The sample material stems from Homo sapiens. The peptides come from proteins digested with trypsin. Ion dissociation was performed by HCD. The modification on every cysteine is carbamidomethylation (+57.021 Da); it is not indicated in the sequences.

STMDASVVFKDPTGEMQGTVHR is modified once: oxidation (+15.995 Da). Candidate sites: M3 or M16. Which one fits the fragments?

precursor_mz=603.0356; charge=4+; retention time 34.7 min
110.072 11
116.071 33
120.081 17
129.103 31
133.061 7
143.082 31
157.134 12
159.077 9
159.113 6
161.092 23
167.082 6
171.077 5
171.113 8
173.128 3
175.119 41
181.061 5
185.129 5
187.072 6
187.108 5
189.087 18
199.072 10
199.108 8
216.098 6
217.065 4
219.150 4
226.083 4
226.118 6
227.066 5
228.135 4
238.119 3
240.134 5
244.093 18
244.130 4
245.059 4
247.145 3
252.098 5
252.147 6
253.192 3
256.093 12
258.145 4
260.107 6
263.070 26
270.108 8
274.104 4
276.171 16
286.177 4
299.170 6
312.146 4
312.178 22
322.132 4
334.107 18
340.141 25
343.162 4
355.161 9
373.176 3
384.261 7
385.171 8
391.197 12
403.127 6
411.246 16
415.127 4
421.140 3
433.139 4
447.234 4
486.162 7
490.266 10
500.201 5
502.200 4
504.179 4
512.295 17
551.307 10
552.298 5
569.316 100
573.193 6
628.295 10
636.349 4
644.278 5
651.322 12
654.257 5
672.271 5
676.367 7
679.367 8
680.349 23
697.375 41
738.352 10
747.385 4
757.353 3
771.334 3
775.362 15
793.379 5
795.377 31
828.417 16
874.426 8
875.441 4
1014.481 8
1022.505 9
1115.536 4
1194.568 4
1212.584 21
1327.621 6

M3, not M16, is consistent with y7 at 828.417, y9 at 1014.481 and y11 at 1212.584. The peptide is STM(+15.99)DASVVFKDPTGEMQGTVHR; the site is M3.

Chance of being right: 99%
Peak assignments:
- immonium H, 110.072
- immonium F, 120.081
- int AS, 159.077
- int SV-CO, 159.113
- a2, 161.092
- b2-H2O, 171.077
- int PT-CO, 171.113
- y1, 175.119
- int DA, 187.072
- int SV, 187.108
- b2, 189.087
- int PT, 199.108
- int VF-CO, 219.150
- int ASV-H2O, 240.134
- int KD, 244.130
- int VF, 247.145
- int DAS-H2O, 256.093
- int ASV, 258.145
- int MQ, 260.107
- int M(+15.99)D, 263.070
- int DAS, 274.104
- int FK, 276.171
- int SVV, 286.177
- y2, 312.178
- int M(+15.99)DA, 334.107
- int PTGE, 385.171
- int FKD, 391.197
- y3, 411.246
- int M(+15.99)DAS, 421.140
- b4-H2O, 433.139
- int VFKD, 490.266
- b5-H2O, 504.179
- y4, 512.295
- y5-H2O, 551.307
- y5, 569.316
- y6-H2O, 679.367
- y6-NH3, 680.349
- y6, 697.375
- y14-NH3(2+), 793.379
- y7, 828.417
- y9, 1014.481
- y10, 1115.536
- y11-H2O, 1194.568
- y11, 1212.584